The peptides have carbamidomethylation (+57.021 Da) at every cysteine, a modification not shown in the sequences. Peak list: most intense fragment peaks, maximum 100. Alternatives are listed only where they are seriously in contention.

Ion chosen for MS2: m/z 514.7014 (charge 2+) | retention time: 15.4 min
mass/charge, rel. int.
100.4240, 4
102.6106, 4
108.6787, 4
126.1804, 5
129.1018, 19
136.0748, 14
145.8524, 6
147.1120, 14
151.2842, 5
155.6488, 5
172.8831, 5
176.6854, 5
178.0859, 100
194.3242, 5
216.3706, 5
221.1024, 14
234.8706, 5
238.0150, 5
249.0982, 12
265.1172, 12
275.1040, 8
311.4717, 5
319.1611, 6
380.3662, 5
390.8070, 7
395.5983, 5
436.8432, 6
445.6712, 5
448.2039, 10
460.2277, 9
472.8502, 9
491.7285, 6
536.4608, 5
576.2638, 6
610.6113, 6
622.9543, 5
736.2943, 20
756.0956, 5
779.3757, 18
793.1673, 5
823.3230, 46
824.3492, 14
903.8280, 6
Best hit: (ac)-YSCQEGDK
Estimated confidence: 0.99
Close rivals: none found
PTMs: acetylation on the N-terminus
Molecular formula: C41H61N11O18S
Monoisotopic mass: 1027.3917 Da
Bonds covered: 6 of 7
Protein: Protein S100-A2 (S100A2, P29034)
Observed mass: 1027.388 Da
Fragment ions: 129.1018: y1-H2O, 136.0748: imm Y, 147.1120: y1, 178.0859: a1, 265.1172: a2, 275.1040: b2-H2O, 319.1611: y3, 448.2039: y4, 576.2638: y5, 736.2943: y6, 823.3230: y7

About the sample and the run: Sampled organism(s): Homo sapiens. The protein sample was treated with trypsin for digestion. Method used for fragmentation: HCD.